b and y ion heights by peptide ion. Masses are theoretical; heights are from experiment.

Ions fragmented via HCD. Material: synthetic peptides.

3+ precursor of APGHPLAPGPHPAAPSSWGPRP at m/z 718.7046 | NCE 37
116.07 70 [y1]
169.10 269 [b2]
226.12 76 [b3]
363.18 320 [b4]
460.23 67 [b5]
516.77 58 [b11^2+]
561.79 78 [y11^2+]
573.31 163 [b6]
644.35 204 [b7]
699.36 68 [y6]
707.35 91 [y14^2+]
755.88 614 [y15^2+]
786.39 82 [y7]
791.40 169 [y16^2+]
798.43 255 [b9]
883.44 510 [y8]
896.47 401 [y18^2+]
954.48 203 [y9]
1025.52 229 [y10]
1032.54 70 [b11]
1122.57 999 [y11]
1259.63 61 [y12]
1356.68 47 [y13]
1510.76 59 [y15]

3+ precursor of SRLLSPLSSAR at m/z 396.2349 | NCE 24
175.12 41 [y1]
210.61 21 [y4^2+]
244.14 7 [b2]
246.16 29 [y2]
279.17 49 [b5^2+]
315.68 257 [y6^2+]
327.70 285 [b6^2+]
333.19 111 [y3]
357.22 26 [b3]
359.20 10 [y7^2+]
384.24 27 [b7^2+]
420.22 999 [y4]
427.76 9 [b8^2+]
470.31 103 [b4]
533.30 219 [y5]
557.34 643 [b5]
630.36 123 [y6]
717.39 9 [y7]
767.48 44 [b7]

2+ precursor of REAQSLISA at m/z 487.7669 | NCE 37
177.09 736 [y2]
243.13 40 [b4^2+]
286.15 41 [b2]
286.64 48 [b5^2+]
290.17 23 [y3]
343.19 3 [b6^2+]
357.19 38 [b3]
443.24 11 [b8^2+]
485.25 143 [b4]
572.28 725 [b5]
685.36 999 [b6]
798.45 252 [b7]
885.48 9 [b8]

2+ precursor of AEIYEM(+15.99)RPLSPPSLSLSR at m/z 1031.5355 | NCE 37
175.12 355 [y1]
201.09 315 [b2]
262.15 54 [y2]
314.17 297 [b3]
375.24 39 [y3]
462.27 62 [y4]
477.23 78 [b4]
575.35 58 [y5]
577.33 46 [y11^2+]
606.28 56 [b5]
655.38 124 [y12^2+]
728.90 59 [y13^2+]
759.44 85 [y7]
856.49 650 [y8]
931.50 52 [y16^2+]
943.52 220 [y9]
1056.60 96 [y10]
1153.66 999 [y11]
1206.58 60 [b10]

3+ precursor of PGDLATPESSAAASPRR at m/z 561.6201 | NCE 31
155.08 99 [b2]
175.12 49 [y1]
270.11 535 [b3]
383.19 156 [b4]
408.23 24 [y8^2+]
428.27 26 [y3]
451.74 84 [y9^2+]
454.23 124 [b5]
515.30 11 [y4]
516.27 30 [y10^2+]
555.28 54 [b6]
564.79 999 [y11^2+]
586.34 13 [y5]
615.32 715 [y12^2+]
650.83 935 [y13^2+]
657.38 23 [y6]
707.38 414 [y14^2+]
728.42 11 [y7]
764.89 310 [y15^2+]
793.40 732 [y16^2+]
815.45 8 [y8]
902.48 22 [y9]
1128.58 32 [y11]

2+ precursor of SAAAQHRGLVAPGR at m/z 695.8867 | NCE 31
159.08 101 [b2]
175.12 693 [y1]
230.11 262 [b3]
301.15 116 [b4]
329.19 671 [y3]
400.23 386 [y4]
446.74 107 [b9^2+]
481.79 236 [y9^2+]
496.28 131 [b10^2+]
499.30 186 [y5]
531.79 221 [b11^2+]
545.82 112 [y10^2+]
566.27 88 [b6]
608.83 203 [b13^2+]
612.38 88 [y6]
669.40 592 [y7]
722.37 321 [b7]
825.51 118 [y8]
892.47 81 [b9]
991.54 271 [b10]
1062.58 999 [b11]
1216.65 384 [b13]

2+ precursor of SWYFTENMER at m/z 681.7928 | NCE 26
175.12 52 [y1]
274.12 872 [b2]
304.16 26 [y2]
435.20 24 [y3]
437.18 194 [b3]
545.24 41 [y8^2+]
549.24 84 [y4]
678.29 141 [y5]
779.34 473 [y6]
926.40 705 [y7]
1089.47 999 [y8]

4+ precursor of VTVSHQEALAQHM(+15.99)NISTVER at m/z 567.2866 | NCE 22
201.12 134 [b2]
296.16 7 [y5^2+]
304.16 6 [y2]
391.20 8 [b7^2+]
426.71 25 [b8^2+]
434.56 7 [b12^3+]
483.24 7 [y8^2+]
483.26 7 [b9^2+]
483.57 6 [b13^3+]
504.28 39 [y4]
521.58 23 [b14^3+]
559.28 25 [b15^3+]
588.29 44 [b16^3+]
591.31 107 [y5]
615.80 8 [y10^2+]
627.31 54 [y16^3+]
651.32 75 [y11^2+]
656.32 161 [y17^3+]
689.34 999 [y18^3+]
707.86 78 [y12^2+]
723.02 734 [y19^3+]
743.38 50 [y13^2+]
781.87 65 [b14^2+]
807.90 10 [y14^2+]
838.41 23 [b15^2+]
852.42 21 [b8]
871.93 8 [y15^2+]
965.51 6 [b9]

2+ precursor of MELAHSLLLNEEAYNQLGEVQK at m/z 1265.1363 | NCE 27
147.11 78 [y1]
261.09 108 [b2]
275.17 415 [y2]
374.17 142 [b3]
374.24 432 [y3]
445.21 92 [b4]
503.28 132 [y4]
560.30 825 [y5]
582.27 646 [b5]
669.30 578 [b6]
673.39 328 [y6]
782.39 578 [b7]
801.45 168 [y7]
895.47 999 [b8]
915.49 385 [y8]
928.95 149 [b16^2+]
1008.55 654 [b9]
1043.03 195 [y18^2+]
1078.55 324 [y9]
1122.60 193 [b10]
1149.59 320 [y10]
1251.64 177 [b11]
1278.63 240 [y11]
1380.68 180 [b12]
1407.68 182 [y12]
1451.72 206 [b13]
1521.72 601 [y13]
1614.78 140 [b14]
1634.80 445 [y14]
1747.89 308 [y15]
1948.00 162 [y17]

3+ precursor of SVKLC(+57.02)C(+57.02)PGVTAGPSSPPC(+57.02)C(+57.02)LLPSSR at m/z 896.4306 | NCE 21
175.12 37 [y1]
446.24 641 [y4]
501.25 41 [b9^2+]
551.77 29 [b10^2+]
559.32 78 [y5]
587.29 43 [b11^2+]
588.32 36 [b5]
593.79 999 [y10^2+]
615.80 87 [b12^2+]
637.30 120 [y11^2+]
707.84 36 [b14^2+]
729.35 344 [y13^2+]
748.35 96 [b6]
751.36 159 [b15^2+]
757.86 192 [y14^2+]
793.38 69 [y15^2+]
832.43 42 [y7]
843.90 133 [y16^2+]
970.47 132 [y19^2+]
1001.49 161 [b9]
1064.99 71 [b20^2+]
1089.52 144 [y9]
1102.54 86 [b10]
1121.53 153 [b21^2+]
1173.58 100 [b11]
1186.57 468 [y10]
1230.60 147 [b12]
1273.60 70 [y11]
1414.68 60 [b14]
1457.69 68 [y13]
1501.71 192 [b15]
1514.71 52 [y14]

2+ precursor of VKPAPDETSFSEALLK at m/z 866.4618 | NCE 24
147.11 27 [y1]
228.17 113 [b2]
260.20 26 [y2]
373.28 9 [y3]
396.26 36 [b4]
444.32 24 [y4]
608.34 11 [b6]
644.81 7 [b12^2+]
660.39 8 [y6]
668.84 352 [y12^2+]
680.33 16 [b13^2+]
704.35 38 [y13^2+]
736.87 17 [b14^2+]
752.88 999 [y14^2+]
807.46 10 [y7]
816.93 94 [y15^2+]
894.49 18 [y8]
995.54 24 [y9]
1124.58 25 [y10]
1239.61 11 [y11]
1336.66 207 [y12]
1359.64 17 [b13]
1407.70 19 [y13]
1472.73 23 [b14]
1504.75 244 [y14]
1585.81 14 [b15]

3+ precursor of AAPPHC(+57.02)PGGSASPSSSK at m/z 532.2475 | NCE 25
143.08 183 [b2]
147.11 12 [y1]
240.13 24 [b3]
253.13 34 [y5^2+]
296.65 25 [y6^2+]
332.17 12 [y7^2+]
423.19 12 [b9^2+]
466.71 14 [b10^2+]
481.23 88 [y11^2+]
505.26 129 [y5]
561.25 23 [y12^2+]
592.29 95 [y6]
629.78 41 [y13^2+]
663.33 60 [y7]
678.30 118 [y14^2+]
726.83 999 [y15^2+]
750.36 33 [y8]
762.35 29 [y16^2+]
807.38 24 [y9]
864.41 16 [y10]
961.46 20 [y11]

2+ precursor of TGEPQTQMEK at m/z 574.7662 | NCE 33
147.11 82 [y1]
159.08 471 [b2]
276.16 57 [y2]
288.12 220 [b3]
382.68 7 [y6^2+]
385.17 7 [b4]
407.20 90 [y3]
431.21 847 [y7^2+]
495.73 2 [y8^2+]
513.23 7 [b5]
535.25 67 [y4]
614.28 4 [b6]
636.30 286 [y5]
742.34 4 [b7]
764.36 119 [y6]
861.41 999 [y7]
873.38 3 [b8]
990.46 35 [y8]
1002.42 2 [b9]
1047.48 42 [y9]